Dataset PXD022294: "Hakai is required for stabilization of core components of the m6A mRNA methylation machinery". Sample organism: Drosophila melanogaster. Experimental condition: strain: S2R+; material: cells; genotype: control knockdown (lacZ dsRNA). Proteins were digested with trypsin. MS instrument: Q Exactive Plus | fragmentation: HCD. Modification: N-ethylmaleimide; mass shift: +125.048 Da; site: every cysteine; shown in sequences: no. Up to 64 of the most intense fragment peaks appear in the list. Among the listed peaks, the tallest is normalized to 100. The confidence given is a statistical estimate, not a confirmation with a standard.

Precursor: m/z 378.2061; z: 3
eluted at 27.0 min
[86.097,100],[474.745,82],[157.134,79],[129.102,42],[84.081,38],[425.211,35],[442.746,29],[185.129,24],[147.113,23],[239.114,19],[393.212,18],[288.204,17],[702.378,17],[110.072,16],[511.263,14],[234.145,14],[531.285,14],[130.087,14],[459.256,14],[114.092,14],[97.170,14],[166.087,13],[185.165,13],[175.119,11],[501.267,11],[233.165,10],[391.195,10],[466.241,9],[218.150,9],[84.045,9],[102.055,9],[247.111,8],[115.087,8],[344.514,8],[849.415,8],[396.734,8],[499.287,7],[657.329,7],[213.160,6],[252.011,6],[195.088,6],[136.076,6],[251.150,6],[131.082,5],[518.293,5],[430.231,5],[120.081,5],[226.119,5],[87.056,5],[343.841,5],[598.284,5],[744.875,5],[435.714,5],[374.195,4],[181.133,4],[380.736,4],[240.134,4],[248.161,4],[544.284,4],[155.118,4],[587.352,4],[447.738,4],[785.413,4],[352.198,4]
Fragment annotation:
imm(K-NH3) 84.081
imm(L/I) 86.097
imm(N) 87.056
y1-H2O 129.102
y1-NH3 130.087
y1 147.113
a2 157.134
b2 185.129
int. LV-CO 185.165
int. LV 213.160
int. VM[Oxidation] 247.111
y2 248.161
y7-CH4SO^2+ 393.212
y7^2+ 425.211
y8-CH4SO^2+ 442.746
y4 459.256
y8^2+ 474.745
y9-CH4SO^2+ 499.287
y9^2+ 531.285
y5 587.352
b6-NH3 657.329
y6 702.378
y7-CH4SO 785.413
y7 849.415
Interpretation: ALVM[Oxidation]DKPNTK (near certain, 99%)
Chemical formula: C48H85N13O16S | Theoretical neutral mass: 1131.5958 Da | Precursor mass error: +0.6 ppm | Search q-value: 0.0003 | Stretches of unproven order: P7-N8